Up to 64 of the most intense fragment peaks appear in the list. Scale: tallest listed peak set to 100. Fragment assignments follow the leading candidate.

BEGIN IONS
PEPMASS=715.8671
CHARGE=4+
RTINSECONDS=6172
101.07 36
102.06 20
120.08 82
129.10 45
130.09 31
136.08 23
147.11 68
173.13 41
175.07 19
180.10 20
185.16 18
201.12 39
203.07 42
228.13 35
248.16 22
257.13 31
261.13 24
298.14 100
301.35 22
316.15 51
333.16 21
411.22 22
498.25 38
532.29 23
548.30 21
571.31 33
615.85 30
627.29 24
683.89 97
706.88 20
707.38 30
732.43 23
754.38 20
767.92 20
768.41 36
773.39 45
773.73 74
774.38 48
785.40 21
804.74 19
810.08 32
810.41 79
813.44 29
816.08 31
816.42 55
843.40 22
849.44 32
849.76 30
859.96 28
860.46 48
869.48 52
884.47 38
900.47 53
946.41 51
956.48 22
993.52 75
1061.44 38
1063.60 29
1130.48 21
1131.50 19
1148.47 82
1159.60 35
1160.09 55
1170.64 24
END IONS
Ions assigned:
101.07  imm Q
102.06  imm E
120.08  imm F
129.10  y1-H2O
130.09  y1-NH3
147.11  y1
175.07  a2
203.07  b2
298.14  b3-H2O
316.15  b3
333.16  internal-QGF
754.38  y19+++
773.39  y20+++
773.73  y20+++ isotope
816.08  y21+++
816.42  y21+++ isotope
900.47  y16++
993.52  y17++
1159.60  y20++
Sequence: DSIVQGFQWGTREGPLCDELIRNVK (fairly confident)
PTMs: none
Elemental formula: C125H198N36O39S
Calculated mass: 2859.4338 Da
Error: +1.9 ppm
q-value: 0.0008
Precursor neutral mass: 2859.439 Da
Likely interfering peptide: VTEQLIEAISNGDFESYTK (3+), giving b2 201.12, y2 248.16, y3 411.22, y4 498.25, b5 571.31, b7 813.44, b8 884.47, y8 946.41

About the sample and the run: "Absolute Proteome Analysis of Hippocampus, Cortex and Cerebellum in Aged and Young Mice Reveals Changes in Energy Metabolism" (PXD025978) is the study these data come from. Sample: Mus musculus. Sample details: strain: C57BL/10J; extract: SDS lysate, MED FASP LysC and trypsin digest. The peptides result from digestion with trypsin. Mass spectrometer: Q Exactive HF. Fragmentation method: HCD.